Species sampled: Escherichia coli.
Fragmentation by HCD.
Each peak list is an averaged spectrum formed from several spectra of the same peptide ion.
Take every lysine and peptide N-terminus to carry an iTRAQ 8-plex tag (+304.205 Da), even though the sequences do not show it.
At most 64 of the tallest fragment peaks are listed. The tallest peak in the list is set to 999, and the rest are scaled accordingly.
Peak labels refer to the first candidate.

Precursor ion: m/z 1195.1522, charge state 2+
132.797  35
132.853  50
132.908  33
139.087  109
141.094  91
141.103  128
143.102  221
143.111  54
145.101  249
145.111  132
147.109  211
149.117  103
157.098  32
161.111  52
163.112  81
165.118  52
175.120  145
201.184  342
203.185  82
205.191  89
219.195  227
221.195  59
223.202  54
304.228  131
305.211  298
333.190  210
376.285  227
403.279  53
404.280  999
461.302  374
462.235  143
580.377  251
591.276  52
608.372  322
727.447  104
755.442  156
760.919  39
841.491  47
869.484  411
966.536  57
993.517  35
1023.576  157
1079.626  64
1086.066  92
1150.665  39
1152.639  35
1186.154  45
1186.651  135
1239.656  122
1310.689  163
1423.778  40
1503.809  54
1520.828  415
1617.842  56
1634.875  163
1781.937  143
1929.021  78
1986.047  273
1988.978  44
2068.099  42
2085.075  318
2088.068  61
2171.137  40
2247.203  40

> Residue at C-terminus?
Residue: arginine (R).

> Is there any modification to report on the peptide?
None.

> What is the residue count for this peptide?
Peptide length = 16 residues.

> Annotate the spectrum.
y1 at 175.120, tag ion at 305.211, y3 at 333.190, a1 at 376.285, b1 at 404.280, b2 at 461.302, y4 at 462.235, a3 at 580.377, y5 at 591.276, b3 at 608.372, a4 at 727.447, b4 at 755.442, y11 2+ at 760.919, a5 at 841.491, b5 at 869.484, b6 at 966.536, y15 2+ at 993.517, y6 at 1023.576, b7 at 1079.626, b8 at 1150.665, y7 at 1152.639, precursor-H2O 2+ at 1186.154, precursor-NH3 2+ at 1186.651, y8 at 1239.656, y9 at 1310.689, y10 at 1423.778, y11-NH3 at 1503.809, y11 at 1520.828, y12-NH3 at 1617.842, y12 at 1634.875, y13 at 1781.937, y14 at 1929.021, y15 at 1986.047

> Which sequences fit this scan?
VGFFNPIASEKEEGTR
Conf.: 99%